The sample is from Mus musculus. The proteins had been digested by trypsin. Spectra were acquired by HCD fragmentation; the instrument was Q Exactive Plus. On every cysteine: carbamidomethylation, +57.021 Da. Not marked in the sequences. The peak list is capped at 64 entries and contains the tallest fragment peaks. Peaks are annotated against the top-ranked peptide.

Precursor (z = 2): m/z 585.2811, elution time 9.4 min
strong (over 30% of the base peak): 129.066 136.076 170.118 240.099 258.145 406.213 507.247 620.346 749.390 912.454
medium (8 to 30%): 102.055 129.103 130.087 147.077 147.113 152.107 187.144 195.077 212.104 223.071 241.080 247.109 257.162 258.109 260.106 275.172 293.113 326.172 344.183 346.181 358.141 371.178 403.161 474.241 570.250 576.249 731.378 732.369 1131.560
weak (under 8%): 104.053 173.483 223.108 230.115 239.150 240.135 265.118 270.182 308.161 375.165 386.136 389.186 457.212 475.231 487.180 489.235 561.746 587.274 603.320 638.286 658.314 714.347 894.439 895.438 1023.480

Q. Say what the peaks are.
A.
y(1) +K: 147.113
y(2) +Q: 275.172
y(3) +M: 406.213
y(4) +K(hib): 620.346
y(5) +E: 749.390
y(6) +Y: 912.454
b(2) +EQ: 258.109
y(1)-H2O: 129.103
y(1)-NH3: 130.087
y(2)-H2O: 257.162
y(2)-NH3: 258.145
y(3)-NH3: 389.186
y(4)-NH3: 603.320
y(5)-H2O: 731.378
y(5)-NH3: 732.369
y(6)-H2O: 894.439
y(7)-NH3: 1023.480
b(2)-H2O: 240.099
b(2)-NH3: 241.080
b(3)-H2O: 403.161
a(1): 102.055
a(2): 230.115
internal MQ: 260.106
internal YE-CO: 265.118
internal YE: 293.113
internal EK(hib)-H2O: 326.172
internal EK(hib): 344.183
internal K(hib)M: 346.181
internal K(hib)MQ: 474.241
internal YEK(hib)-H2O: 489.235
internal YEK(hib): 507.247
internal YEK(hib)M: 638.286
imm. M: 104.053
imm. Y: 136.076

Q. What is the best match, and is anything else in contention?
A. EQYEK(hib)MQK [strong]

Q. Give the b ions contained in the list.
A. b2.

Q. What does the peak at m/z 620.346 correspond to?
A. Ion y(4) is the peak at m/z 620.346: the last 4 residues (KMQK), charge 1+.